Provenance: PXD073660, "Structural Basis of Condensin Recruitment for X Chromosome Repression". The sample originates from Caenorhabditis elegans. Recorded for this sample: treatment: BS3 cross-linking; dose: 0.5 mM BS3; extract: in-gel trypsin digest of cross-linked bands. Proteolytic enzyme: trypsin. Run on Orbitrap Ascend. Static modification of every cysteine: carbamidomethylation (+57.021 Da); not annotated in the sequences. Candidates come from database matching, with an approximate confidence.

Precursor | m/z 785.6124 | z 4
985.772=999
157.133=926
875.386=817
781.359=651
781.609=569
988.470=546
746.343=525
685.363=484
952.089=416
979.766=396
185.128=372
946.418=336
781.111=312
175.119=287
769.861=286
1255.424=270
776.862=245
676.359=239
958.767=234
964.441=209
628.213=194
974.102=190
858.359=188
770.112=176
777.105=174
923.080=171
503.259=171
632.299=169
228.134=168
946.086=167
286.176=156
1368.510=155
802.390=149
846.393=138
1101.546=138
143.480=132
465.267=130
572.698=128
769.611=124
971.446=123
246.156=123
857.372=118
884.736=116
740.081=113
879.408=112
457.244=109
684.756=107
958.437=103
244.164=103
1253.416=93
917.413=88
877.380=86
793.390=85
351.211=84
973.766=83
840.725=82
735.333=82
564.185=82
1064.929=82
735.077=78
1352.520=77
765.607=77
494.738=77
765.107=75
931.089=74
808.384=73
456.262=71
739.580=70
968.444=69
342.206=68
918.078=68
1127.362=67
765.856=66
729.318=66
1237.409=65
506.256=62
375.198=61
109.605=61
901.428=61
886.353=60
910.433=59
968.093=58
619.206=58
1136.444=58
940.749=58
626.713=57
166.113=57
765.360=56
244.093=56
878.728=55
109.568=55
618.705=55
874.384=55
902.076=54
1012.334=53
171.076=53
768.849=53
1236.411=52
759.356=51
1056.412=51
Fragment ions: 985.772 is y(25)^3+, 157.133 is a(2), 781.359 is p-NH3^4+, 781.609 is p-NH3^4+ M+1, 685.363 is y(11)^2+, 952.089 is y(24)^3+, 185.128 is b(2), 781.111 is p-H2O^4+, 175.119 is y(1), 769.861 is p-CH4SO^4+ M+1, 676.359 is y(11)-H2O^2+, 770.112 is p-CH4SO^4+ M+2, 923.080 is y(23)^3+, 286.176 is b(3), 802.390 is y(13)^2+, 846.393 is y(21)^3+, 465.267 is y(7)^2+, 769.611 is p-CH4SO^4+, 971.446 is b(9), 884.736 is y(22)^3+, 457.244 is y(11)^3+, 244.164 is y(3)^2+, 793.390 is y(13)-H2O^2+, 351.211 is y(5)^2+, 456.262 is y(7)-H2O^2+, 739.580 is y(25)^4+, 342.206 is y(5)-H2O^2+, 506.256 is y(12)^3+, 901.428 is y(15)-H2O^2+, 910.433 is y(15)^2+, 166.113 is y(2)^2+, 874.384 is b(8)
Call: ALTSDDDRPYADTDSM[+15.9949]PEVDLDVDRRR (prob. 99%)
Molecular formula: C127H203N39O52S; Error: +1.4 ppm; Bond coverage: 16 of 26; Taxon: Caenorhabditis elegans; Neutral mass: 3138.420 Da; Order taken from the database: A1-L2, D7-R8, Y10-D12, T13-D14, P17-D20, L21-D22, V23-D24